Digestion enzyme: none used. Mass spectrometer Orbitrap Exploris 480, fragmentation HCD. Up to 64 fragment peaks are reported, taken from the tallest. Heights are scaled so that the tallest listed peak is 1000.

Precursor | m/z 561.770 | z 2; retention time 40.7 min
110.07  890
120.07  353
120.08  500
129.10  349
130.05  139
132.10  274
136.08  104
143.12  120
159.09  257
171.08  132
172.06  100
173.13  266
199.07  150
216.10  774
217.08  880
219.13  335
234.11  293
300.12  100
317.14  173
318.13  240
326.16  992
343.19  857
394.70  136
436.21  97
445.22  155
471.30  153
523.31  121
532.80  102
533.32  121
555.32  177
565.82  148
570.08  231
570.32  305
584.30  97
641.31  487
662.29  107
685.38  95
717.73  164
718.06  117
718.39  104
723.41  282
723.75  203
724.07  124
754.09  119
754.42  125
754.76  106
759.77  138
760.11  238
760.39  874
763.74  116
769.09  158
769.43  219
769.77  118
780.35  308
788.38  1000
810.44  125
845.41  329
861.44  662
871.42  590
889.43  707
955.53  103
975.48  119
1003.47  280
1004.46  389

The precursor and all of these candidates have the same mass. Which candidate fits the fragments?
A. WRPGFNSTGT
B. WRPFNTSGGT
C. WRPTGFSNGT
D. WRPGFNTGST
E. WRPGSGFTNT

Which one? E, WRPGSGFTNT.

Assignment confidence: 99%
What each peak is:
b7 788.38
b2-NH3 326.16
y2-NH3 217.08
a7 760.39
b2 343.19
y2-H2O 216.10
b8 889.43
a8 861.44
b8-H2O 871.42
immonium F 120.08
b6 641.31
y1 120.07
y8 780.35
y2 234.11
b9 1003.47
immonium W 159.09
y3-NH3 318.13
y3-H2O 317.14
b8^2+ 445.22
b7^2+ 394.70
a9 975.48
b8-H2O^2+ 436.21
b5 584.30